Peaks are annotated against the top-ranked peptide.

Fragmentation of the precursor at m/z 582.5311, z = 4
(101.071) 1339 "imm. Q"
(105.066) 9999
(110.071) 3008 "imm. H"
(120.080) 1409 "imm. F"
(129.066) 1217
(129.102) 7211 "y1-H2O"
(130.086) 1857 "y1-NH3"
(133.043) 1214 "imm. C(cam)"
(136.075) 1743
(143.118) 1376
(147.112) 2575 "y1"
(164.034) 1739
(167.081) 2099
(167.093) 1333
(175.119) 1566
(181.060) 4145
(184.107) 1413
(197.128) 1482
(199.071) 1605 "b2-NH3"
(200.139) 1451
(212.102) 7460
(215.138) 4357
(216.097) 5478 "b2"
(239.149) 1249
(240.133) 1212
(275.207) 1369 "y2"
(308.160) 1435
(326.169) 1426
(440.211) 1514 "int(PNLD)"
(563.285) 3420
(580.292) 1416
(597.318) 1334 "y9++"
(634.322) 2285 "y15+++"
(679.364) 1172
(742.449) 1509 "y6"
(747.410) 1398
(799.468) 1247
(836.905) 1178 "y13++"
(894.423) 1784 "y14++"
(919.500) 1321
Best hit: SQPNLDTC[+57.0215]AFH[+57.0215]EQPELQKK
Certainty: less likely, 20%
Runners-up: SQPNLDTC[+57.0215]AFHEQPE[+57.0215]LQKK (less likely, 10%); SQPNLDTC[+57.0215]AFHE[+57.0215]QPELQKK (less likely, 5%)
The peaks do not settle the modification site.

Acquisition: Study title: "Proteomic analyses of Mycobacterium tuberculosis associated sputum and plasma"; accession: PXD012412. The study covers Mycobacterium tuberculosis and Homo sapiens. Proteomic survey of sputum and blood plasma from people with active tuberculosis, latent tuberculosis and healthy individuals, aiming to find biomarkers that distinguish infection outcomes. Conditions of this sample: extract: FASP tryptic digest. The peptides result from digestion with trypsin. Fragment spectra were generated by HCD and measured on Q Exactive.